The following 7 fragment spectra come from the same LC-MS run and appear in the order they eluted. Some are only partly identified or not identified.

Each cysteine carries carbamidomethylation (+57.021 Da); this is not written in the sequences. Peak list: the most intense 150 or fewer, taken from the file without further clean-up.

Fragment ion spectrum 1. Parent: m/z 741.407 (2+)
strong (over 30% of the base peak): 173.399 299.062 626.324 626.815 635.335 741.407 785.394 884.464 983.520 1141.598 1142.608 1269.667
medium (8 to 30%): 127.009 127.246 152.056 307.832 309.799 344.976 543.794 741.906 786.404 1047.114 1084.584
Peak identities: 626.324: y12-18(2+), 626.815: y12-17(2+), 635.335: y12(2+), 741.407: prec(2+), 741.906: prec(2+) 13C, 785.394: y7, 786.404: y7 13C, 884.464: y8, 983.520: y9, 1084.584: y10, 1141.598: y11, 1142.608: y11 13C, 1269.667: y12
Top candidate: VIQGTVVSAEHVSR
Probability correct: 90%

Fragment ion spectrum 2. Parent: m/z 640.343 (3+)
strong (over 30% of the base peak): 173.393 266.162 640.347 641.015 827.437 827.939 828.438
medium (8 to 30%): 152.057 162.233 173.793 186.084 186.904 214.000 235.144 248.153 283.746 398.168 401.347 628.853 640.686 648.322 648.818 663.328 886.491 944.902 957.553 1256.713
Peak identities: 248.153: b2-18, 266.162: b2, 398.168: internal PAND, 628.853: y11(2+), 640.347: prec(3+), 640.686: prec(3+) 13C, 641.015: prec(3+) 13C2, 663.328: b6, 827.437: y15(2+), 827.939: y15(2+) 13C, 828.438: y15(2+) 13C2, 957.553: y8, 1256.713: y11
Top candidate: HKPANDPTTANIHYLVK
Probability correct: 60%

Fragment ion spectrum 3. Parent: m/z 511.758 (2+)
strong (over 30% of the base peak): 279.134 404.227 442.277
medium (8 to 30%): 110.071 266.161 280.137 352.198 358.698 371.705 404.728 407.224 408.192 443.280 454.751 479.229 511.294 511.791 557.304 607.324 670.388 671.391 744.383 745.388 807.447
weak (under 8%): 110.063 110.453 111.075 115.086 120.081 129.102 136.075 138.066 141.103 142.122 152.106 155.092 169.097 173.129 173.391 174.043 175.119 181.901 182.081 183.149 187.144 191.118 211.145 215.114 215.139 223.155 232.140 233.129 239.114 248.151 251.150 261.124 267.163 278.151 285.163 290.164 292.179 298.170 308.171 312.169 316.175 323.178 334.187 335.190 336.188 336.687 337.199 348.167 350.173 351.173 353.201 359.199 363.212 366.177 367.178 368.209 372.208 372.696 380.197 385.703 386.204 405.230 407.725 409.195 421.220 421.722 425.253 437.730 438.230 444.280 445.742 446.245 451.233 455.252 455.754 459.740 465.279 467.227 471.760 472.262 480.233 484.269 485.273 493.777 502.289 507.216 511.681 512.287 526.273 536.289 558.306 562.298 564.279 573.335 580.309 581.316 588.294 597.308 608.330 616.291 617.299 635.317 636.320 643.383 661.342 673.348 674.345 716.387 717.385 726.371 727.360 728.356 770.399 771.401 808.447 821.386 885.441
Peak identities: 110.071: H immonium, 111.075: H immonium 13C, 120.081: F immonium, 136.075: Y immonium, 182.081: y1, 248.151: b2-18, 261.124: y2-18, 266.161: b2, 267.163: b2 13C, 279.134: y2, 280.137: y2 13C, 350.173: y3, 351.173: y3 13C, 363.212: b3, 372.696: b6(2+), 408.192: internal PYF, 409.195: internal PYF 13C, 421.220: b7(2+), 421.722: b7(2+) 13C, 479.229: y4-18, 480.233: y4-18 13C, 526.273: b4, 536.289: internal KPYF, 673.348: b5, 716.387: a6, 717.385: a6 13C, 726.371: b6-18, 727.360: b6-17, 744.383: b6, 745.388: b6 13C, 885.441: y7
Top candidate: HKPYFAPY
Probability correct: 99%

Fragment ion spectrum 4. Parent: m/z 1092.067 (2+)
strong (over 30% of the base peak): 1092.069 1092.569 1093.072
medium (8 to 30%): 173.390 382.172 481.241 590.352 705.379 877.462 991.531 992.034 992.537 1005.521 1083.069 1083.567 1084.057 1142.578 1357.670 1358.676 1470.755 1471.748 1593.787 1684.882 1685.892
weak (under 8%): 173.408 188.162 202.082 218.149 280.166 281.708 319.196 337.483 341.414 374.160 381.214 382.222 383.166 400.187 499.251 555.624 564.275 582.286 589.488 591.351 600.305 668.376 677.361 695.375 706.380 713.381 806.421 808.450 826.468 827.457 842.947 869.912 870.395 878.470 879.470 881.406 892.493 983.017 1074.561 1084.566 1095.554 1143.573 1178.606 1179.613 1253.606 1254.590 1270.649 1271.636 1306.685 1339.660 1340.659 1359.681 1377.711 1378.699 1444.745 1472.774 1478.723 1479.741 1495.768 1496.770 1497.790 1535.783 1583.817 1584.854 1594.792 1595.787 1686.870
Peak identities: 202.082: b2, 218.149: y2, 319.196: y3, 382.172: b4-18, 400.187: b4, 481.241: b5-18, 499.251: b5, 582.286: b6-18, 590.352: y6, 591.351: y6 13C, 600.305: b6, 695.375: b7-18, 705.379: y7, 706.380: y7 13C, 713.381: b7, 806.421: y8, 808.450: b8-18, 826.468: b8, 842.947: y16(2+), 877.462: y9, 878.470: y9 13C, 879.470: y9 13C2, 892.493: y17(2+), 983.017: y19-17(2+), 991.531: y19(2+), 992.034: y19(2+) 13C, 992.537: y19(2+) 13C2, 1005.521: y10, 1083.069: prec-18(2+), 1083.567: prec-18(2+) 13C, 1092.069: prec(2+), 1092.569: prec(2+) 13C, 1093.072: prec(2+) 13C2, 1142.578: y11, 1143.573: y11 13C, 1178.606: b11, 1179.613: b11 13C, 1253.606: y12-17, 1270.649: y12, 1306.685: b12, 1339.660: y13-18, 1340.659: y13-18 13C, 1357.670: y13, 1358.676: y13 13C, 1359.681: y13 13C2, 1377.711: b13, 1470.755: y14, 1471.748: y14 13C, 1593.787: b15, 1594.792: b15 13C, 1595.787: b15 13C2, 1684.882: y16, 1685.892: y16 13C
Top candidate: SNPTVTILSQHQATN(deam)GTLTAK
Probability correct: 99%

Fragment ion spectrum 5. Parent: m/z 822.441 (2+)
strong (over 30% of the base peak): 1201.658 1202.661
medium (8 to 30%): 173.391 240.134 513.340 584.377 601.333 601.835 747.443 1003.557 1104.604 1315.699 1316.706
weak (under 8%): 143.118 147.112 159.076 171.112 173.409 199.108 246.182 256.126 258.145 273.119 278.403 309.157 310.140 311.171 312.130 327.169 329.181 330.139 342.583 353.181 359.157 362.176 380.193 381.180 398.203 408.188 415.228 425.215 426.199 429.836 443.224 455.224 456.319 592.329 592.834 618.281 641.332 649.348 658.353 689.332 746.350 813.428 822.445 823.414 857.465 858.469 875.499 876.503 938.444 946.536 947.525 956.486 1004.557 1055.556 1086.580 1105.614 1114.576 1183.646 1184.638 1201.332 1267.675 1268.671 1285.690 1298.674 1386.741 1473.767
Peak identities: 143.118: a2, 147.112: y1, 159.076: internal SA, 171.112: b2, 199.108: internal PT, 240.134: b3-18, 246.182: y2, 258.145: b3, 273.119: internal SAN, 311.171: b4-18, 327.169: internal PTGA, 329.181: b4, 415.228: a5, 425.215: b5-18, 426.199: b5-17, 443.224: b5, 455.224: internal PTGAQ, 456.319: y4, 513.340: y5, 584.377: y6, 592.329: y12-18(2+), 592.834: y12-18(2+) 13C, 601.333: y12(2+), 601.835: y12(2+) 13C, 641.332: b7, 649.348: y13-18(2+), 658.353: y13(2+), 747.443: y7, 813.428: prec-18(2+), 822.445: prec(2+), 858.469: y8-17, 875.499: y8, 876.503: y8 13C, 946.536: y9, 1003.557: y10, 1004.557: y10 13C, 1104.604: y11, 1105.614: y11 13C, 1183.646: y12-18, 1201.658: y12, 1202.661: y12 13C, 1298.674: y13-17, 1315.699: y13, 1316.706: y13 13C, 1386.741: y14, 1473.767: y15
Top candidate: GLSANPTGAQYAGPIVK
Probability correct: 99%

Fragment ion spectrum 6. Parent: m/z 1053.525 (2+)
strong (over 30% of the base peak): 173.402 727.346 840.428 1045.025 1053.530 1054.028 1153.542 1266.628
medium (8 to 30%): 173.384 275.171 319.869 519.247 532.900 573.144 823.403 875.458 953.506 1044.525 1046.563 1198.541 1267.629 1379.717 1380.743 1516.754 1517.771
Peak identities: 275.171: y2, 519.247: y4, 727.346: b6, 823.403: b7-17, 840.428: b7, 875.458: y8, 953.506: b8, 1044.525: prec-18(2+), 1045.025: prec-17(2+), 1053.530: prec(2+), 1054.028: prec(2+) 13C, 1153.542: y10, 1266.628: y11, 1267.629: y11 13C, 1379.717: y12, 1516.754: y13
Top candidate: EAQ(deam)LFHILYDGTVVDEQK
Probability correct: 85%

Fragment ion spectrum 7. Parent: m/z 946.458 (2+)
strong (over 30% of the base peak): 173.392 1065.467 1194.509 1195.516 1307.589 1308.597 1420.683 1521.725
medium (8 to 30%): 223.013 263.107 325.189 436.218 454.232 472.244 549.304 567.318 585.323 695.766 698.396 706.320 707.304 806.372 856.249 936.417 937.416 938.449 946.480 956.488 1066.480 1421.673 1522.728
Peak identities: 454.232: b5-18, 472.244: b5, 567.318: b6-18, 585.323: b6, 698.396: b7, 706.320: y6, 936.417: y8, 937.416: y8 13C, 956.488: b9, 1065.467: y9, 1194.509: y10, 1195.516: y10 13C, 1307.589: y11, 1308.597: y11 13C, 1420.683: y12, 1521.725: y13, 1522.728: y13 13C
Top candidate: EGAITLIEQ(deam)MVNDSQSR
Probability correct: 50%
Competing matches: EGAITLIEQMVNDSQ(deam)SR (20%); EGAITLIEQMVN(deam)DSQSR (15%)
Positional isomers that this scan does not fully resolve.

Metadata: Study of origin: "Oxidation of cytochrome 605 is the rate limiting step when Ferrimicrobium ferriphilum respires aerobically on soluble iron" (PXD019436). Source organism: Ferrimicrobium acidiphilum DSM 19497. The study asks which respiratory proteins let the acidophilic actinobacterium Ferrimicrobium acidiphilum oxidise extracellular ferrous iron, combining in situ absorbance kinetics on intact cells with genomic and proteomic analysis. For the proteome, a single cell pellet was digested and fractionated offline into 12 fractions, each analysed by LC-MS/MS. Sample conditions: run type: fraction series; strain: DSM 19497; material: cells; fraction: basic reverse phase fraction 09. Digestion: trypsin. Which instrument and fragmentation? Orbitrap Fusion and HCD.